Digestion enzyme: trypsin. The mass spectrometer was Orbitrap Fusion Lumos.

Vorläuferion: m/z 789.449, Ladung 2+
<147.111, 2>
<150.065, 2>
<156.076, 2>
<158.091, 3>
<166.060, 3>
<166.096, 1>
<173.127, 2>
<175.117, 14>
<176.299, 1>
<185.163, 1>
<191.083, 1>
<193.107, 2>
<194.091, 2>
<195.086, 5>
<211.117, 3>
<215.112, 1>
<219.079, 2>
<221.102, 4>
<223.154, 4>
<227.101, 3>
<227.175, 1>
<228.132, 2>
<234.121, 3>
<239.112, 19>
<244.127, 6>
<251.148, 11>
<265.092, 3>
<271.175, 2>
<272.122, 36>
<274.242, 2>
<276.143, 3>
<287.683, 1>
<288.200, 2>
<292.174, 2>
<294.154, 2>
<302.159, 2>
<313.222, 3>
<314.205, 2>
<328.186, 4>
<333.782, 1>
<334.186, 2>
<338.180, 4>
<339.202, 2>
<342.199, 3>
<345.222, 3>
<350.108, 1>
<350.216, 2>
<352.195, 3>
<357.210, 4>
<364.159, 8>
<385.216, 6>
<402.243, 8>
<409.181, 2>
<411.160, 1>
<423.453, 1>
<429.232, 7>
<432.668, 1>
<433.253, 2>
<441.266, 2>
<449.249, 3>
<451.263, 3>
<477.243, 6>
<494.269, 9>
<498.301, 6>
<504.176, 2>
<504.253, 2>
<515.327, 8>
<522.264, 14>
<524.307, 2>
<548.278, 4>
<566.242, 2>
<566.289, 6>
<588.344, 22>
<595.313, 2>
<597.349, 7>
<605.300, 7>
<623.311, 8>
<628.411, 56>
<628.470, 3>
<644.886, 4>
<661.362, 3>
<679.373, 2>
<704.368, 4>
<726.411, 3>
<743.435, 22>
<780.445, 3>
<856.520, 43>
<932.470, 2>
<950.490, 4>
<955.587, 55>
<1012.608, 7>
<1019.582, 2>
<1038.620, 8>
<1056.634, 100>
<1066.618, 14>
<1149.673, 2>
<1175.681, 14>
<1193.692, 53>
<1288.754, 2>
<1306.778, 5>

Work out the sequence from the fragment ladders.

The precursor has m/z 789.449 and charge 2+, which gives a neutral mass of 1576.883 Da.

y ladder, starting at 19.018 for water plus a proton, read from the C-terminus:
y1 175.117: +156.099 = R
y2 288.200: +113.083 = L/I
y3 345.222: +57.022 = G
y4 402.243: +57.021 = G
y5 515.327: +113.084 = L/I
y6 628.411: +113.084 = L/I
y7 743.435: +115.024 = D
y8 856.520: +113.085 = L/I
y9 955.587: +99.067 = V
y10 1056.634: +101.047 = T
y11 1193.692: +137.058 = H
y12 1306.778: +113.086 = L/I
What is left from the last y ion to MH+: 271.11 = a gap that could be D + R

b ladder from the N-terminus, baseline proton = 1.007:
b 272.122: +271.115 = a gap that could be D + R
b 522.264: +250.142 = a gap that could be H + L/I
b 623.311: +101.047 = T
b 950.490: +327.179 = an unresolved gap

Reading, N- to C-terminus: {271.115}LHTVLDLLGGLR (unresolved stretches are given as masses). Read L as L or I.

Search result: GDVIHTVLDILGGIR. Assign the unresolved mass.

271.115 = GDV (calculated 271.117)
Peptide mass: 1576.894 Da (calculated).

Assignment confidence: very high
Marked peaks:
175.117  y1
288.200  y2
345.222  y3
402.243  y4
515.327  y5
628.411  y6
743.435  y7
856.520  y8
955.587  y9
1056.634  y10
1193.692  y11
597.349  y11^2+
1306.778  y12
272.122  b3
522.264  b5
623.311  b6
950.490  b9
158.091  y1-NH3
271.175  y2-NH3
385.216  y4-NH3
498.301  y5-NH3
726.411  y7-NH3
1038.620  y10-H2O
1175.681  y11-H2O
588.344  y11-H2O^2+
1288.754  y12-H2O
644.886  y12-H2O^2+
504.253  b5-H2O
605.300  b6-H2O
704.368  b7-H2O
932.470  b9-H2O
244.127  a3
494.269  a5
595.313  a6
780.445  prec-H2O^2+
211.117  HT-CO internal
221.102  HT-H2O internal
223.154  IH-CO internal
227.175  IL internal
228.132  LGG internal
239.112  HT internal
251.148  IH internal
314.205  TVL internal
328.186  DVI internal
334.186  IHT-H2O internal
338.180  HTV internal
342.199  LDI internal
350.216  VIH internal
352.195  IHT internal
429.232  TVLD internal
441.266  VLDI internal
451.263  VIHT internal